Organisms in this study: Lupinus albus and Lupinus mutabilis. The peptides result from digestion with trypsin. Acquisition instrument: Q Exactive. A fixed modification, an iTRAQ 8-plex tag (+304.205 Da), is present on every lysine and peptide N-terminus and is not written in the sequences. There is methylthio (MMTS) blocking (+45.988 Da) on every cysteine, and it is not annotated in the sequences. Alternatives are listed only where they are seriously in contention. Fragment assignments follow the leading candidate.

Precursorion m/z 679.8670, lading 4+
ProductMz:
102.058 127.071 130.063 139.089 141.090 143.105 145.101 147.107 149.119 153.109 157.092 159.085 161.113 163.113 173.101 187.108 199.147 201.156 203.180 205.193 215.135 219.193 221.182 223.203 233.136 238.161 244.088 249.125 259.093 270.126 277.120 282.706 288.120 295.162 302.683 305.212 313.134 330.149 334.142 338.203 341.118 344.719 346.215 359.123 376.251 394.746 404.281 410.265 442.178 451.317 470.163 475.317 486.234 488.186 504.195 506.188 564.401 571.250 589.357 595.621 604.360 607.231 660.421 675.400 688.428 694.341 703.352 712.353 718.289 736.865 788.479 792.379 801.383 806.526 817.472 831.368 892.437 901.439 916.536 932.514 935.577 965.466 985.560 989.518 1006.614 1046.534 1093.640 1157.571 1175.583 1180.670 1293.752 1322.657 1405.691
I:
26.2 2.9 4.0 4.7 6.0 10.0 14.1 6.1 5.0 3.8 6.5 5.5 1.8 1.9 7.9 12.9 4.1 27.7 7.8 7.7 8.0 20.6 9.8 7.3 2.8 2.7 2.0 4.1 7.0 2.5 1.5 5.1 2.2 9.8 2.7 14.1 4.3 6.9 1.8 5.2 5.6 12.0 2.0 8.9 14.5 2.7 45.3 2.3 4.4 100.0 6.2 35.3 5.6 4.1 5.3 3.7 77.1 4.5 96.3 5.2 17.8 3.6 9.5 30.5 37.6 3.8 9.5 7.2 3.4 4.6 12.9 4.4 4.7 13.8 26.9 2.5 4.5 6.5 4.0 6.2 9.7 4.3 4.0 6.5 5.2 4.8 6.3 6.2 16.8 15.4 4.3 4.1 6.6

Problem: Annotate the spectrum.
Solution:
- internal FT, 249.125
- internal EE, 259.093
- internal EF, 277.120
- y2^2, 282.706
- internal SAE, 288.120
- tag ion, 305.212
- internal GEF, 334.142
- b1, 404.281
- y1, 451.317
- b2, 475.317
- y2, 564.401
- b3, 589.357
- b4, 688.428
- y4, 806.526
- b5, 817.472
- y5, 935.577
- b7, 989.518
- y6, 1006.614
- b8, 1046.534
- y7, 1093.640
- b9-H2O, 1157.571
- b9, 1175.583
- y8, 1180.670
- y9, 1293.752
- b10, 1322.657
- b11-H2O, 1405.691

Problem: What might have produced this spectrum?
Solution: VANVEN(deam)GGEFTISSAEEIIK
Posterior probability: 95%

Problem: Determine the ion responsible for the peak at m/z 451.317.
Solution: The ion observed at m/z 451.317 is y1. It represents the last residue (K), charge 1+.

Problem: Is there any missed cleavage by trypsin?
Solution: No site was missed.